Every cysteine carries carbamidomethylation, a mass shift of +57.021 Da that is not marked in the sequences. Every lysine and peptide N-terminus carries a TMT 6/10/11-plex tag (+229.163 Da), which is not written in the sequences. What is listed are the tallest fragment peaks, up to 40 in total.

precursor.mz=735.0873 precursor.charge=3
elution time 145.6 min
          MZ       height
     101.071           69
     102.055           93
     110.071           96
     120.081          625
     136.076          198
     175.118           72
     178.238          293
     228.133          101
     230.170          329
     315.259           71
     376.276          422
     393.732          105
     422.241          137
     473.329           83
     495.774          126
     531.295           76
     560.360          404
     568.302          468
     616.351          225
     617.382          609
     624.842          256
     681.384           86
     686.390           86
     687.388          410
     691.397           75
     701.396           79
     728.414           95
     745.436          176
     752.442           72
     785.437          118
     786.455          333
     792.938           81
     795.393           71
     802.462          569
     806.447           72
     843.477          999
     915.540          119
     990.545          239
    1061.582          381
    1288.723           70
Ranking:
  IASDAVGFALNLGQGPSK [0.99]
Molecular formula: C93[13C]8H165N23[15N]2O29 | Intensity explained: 71% | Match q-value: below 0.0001 | Source protein: Galectin (LGALS2, A0ABI7ZHP8) | Species: Felis catus | Observed mass: 2202.240 Da
Fragment annotation: 101.071 is immonium Q, 120.081 is immonium F, 228.133 is internal LN, 230.170 is whole tag, 315.259 is a1, 376.276 is y1, 473.329 is a3, 560.360 is y3, 616.351 is b4, 617.382 is y4, 687.388 is b5, 728.414 is y5-NH3, 745.436 is y5, 785.437 is y6-NH3, 786.455 is b6, 802.462 is y6, 843.477 is b7, 915.540 is y7, 990.545 is b8, 1061.582 is b9

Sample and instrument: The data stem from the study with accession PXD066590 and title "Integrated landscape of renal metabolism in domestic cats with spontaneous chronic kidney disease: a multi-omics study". In terms of species, the sample is from Felis catus. Sample conditions: material: kidney medulla. The sample was digested using trypsin. Instrument | Orbitrap Fusion Lumos.